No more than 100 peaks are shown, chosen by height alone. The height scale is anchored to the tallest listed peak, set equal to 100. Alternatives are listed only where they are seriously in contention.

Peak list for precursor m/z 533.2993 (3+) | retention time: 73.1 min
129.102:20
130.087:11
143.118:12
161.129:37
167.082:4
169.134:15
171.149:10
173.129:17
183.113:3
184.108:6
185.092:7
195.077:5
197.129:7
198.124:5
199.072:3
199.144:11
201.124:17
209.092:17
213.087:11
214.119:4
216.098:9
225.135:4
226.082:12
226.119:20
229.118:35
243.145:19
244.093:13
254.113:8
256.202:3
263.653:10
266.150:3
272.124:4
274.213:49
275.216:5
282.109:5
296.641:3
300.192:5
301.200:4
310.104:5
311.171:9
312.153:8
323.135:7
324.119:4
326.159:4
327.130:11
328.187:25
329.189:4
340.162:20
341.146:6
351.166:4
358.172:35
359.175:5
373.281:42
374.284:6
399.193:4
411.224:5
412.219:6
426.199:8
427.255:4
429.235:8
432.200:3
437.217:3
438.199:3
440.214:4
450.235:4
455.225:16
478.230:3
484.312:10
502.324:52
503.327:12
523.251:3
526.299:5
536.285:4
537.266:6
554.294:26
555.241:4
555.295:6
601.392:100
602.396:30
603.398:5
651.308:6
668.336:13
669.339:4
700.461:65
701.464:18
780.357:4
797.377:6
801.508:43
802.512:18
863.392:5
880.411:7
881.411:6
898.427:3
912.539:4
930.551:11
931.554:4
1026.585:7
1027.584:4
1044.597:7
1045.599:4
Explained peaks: no assignments
Potential peptides: unidentified
Neutral mass: 1596.876 Da

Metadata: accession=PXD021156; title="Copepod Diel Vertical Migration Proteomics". The sample: organism: Pleuromamma xiphias; material: whole body (single copepod); setting: open ocean, subtropical Atlantic, plankton tow. Cleaved with trypsin. Precursors were fragmented using HCD; instrument: Q Exactive.